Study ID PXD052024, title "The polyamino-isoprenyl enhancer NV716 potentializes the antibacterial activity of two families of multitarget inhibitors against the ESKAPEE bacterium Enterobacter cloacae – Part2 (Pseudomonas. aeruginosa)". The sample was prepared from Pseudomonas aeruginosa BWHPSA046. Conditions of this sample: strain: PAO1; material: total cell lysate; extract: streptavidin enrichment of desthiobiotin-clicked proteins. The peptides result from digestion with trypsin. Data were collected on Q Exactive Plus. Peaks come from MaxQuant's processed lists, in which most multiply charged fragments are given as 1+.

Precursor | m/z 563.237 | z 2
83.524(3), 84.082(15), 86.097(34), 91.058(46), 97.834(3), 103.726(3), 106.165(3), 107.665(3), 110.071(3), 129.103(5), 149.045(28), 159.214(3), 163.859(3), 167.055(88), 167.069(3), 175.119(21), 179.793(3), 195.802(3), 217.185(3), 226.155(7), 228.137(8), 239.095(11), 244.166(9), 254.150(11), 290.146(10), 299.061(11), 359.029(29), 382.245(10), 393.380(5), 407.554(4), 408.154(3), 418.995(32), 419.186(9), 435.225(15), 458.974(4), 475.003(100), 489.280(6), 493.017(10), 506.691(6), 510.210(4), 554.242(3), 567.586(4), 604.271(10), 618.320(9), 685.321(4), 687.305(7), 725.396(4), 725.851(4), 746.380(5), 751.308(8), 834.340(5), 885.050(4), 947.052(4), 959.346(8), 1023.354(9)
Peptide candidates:
- LNM[Oxidation]M[Oxidation]NAEDR - 0.99
Explained intensity: 18%
Bonds covered: 7 of 8
Protein: Probable Fe(2+)-trafficking protein (PA5148, Q9HU36)
Residues: 55-63
Taxon: Pseudomonas aeruginosa
Neutral mass: 1124.459 Da
Peaks accounted for: 86.097 = imm. L/I | 175.119 = y1 | 290.146 = y2 | 604.271 = y5 | 419.186 = y3 | 228.137 = b2 | 751.308 = y6 | 687.305 = y6-CH4SO | 506.691 = y8++ | 834.340 = y7-CH4SO | 554.242 = precursor-H2O++